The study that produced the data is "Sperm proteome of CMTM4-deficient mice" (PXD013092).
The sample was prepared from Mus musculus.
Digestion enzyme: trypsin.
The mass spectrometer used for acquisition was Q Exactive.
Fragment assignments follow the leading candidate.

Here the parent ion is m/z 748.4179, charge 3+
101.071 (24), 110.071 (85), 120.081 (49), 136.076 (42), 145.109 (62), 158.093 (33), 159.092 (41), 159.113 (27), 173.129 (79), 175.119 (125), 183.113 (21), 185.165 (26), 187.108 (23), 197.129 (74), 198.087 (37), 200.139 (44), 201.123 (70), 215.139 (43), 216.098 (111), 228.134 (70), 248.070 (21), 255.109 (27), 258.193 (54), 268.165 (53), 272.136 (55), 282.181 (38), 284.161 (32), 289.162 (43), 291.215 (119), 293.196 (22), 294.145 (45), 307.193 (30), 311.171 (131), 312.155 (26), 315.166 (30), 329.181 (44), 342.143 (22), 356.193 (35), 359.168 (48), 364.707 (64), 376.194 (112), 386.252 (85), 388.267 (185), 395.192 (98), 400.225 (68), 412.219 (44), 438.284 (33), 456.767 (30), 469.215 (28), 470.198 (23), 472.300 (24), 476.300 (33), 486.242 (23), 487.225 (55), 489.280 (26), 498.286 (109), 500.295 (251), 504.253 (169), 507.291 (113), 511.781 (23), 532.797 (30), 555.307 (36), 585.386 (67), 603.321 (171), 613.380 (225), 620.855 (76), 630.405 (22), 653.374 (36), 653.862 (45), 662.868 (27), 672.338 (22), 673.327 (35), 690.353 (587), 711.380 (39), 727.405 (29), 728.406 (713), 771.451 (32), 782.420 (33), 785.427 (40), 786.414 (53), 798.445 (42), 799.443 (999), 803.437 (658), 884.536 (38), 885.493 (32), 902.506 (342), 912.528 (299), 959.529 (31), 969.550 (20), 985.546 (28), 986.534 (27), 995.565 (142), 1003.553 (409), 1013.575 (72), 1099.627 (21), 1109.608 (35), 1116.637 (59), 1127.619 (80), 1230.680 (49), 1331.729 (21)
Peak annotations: 175.119 is y1 +R; 289.162 is y2 +N; 376.194 is y3 +S; 504.253 is y4 +Q; 603.321 is y5 +V; 690.353 is y6 +S; 803.437 is y7 +L; 902.506 is y8 +V; 1003.553 is y9 +T; 1116.637 is y10 +L; 1230.680 is y11 +N; 1331.729 is y12 +T; 258.193 is b1 +[+144.1021]-L; 386.252 is b2 +Q; 500.295 is b3 +N; 613.380 is b4 +L; 728.406 is b5 +D; 799.443 is b6 +A; 912.528 is b7 +L; 1013.575 is b8 +T; 1127.619 is b9 +N; 158.093 is y1-17; 272.136 is y2-17; 359.168 is y3-17; 486.242 is y4-18; 487.225 is y4-17; 672.338 is y6-18; 673.327 is y6-17; 785.427 is y7-18; 786.414 is y7-17; 985.546 is y9-18; 986.534 is y9-17; 711.380 is b5-17; 782.420 is b6-17; 995.565 is b8-18; 1109.608 is b9-18; 472.300 is a3; 585.386 is a4; 771.451 is a6; 884.536 is a7; 1099.627 is a9; 159.113 is int(SV-28); 173.129 is int(TV-28); 183.113 is int(TV-18); 187.108 is int(SV); 197.129 is int(LT-18); 198.087 is int(TN-18); 200.139 is int(NL-28); 201.123 is int(TV); 215.139 is int(LT); 216.098 is int(TN); 228.134 is int(NL); 311.171 is int(LTN-18); 315.166 is int(SVQ); 329.181 is int(LTN); 356.193 is int(QNL); 101.071 is imm. Q; 145.109 is intact tag
Possible peptides:
* [+144.1021]-LQNLDALTNLTVLSVQSNR [very strong]
Formula: C93[13C]3H167N28[15N]O32 | Mass error: -3.8 ppm | Matched intensity: 79% | Bond coverage: 18 of 18 | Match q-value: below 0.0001 | Protein: Protein phosphatase 1 regulatory subunit 7 (Ppp1r7, Q3UM45) | Species: Mus musculus | Order taken from the database: none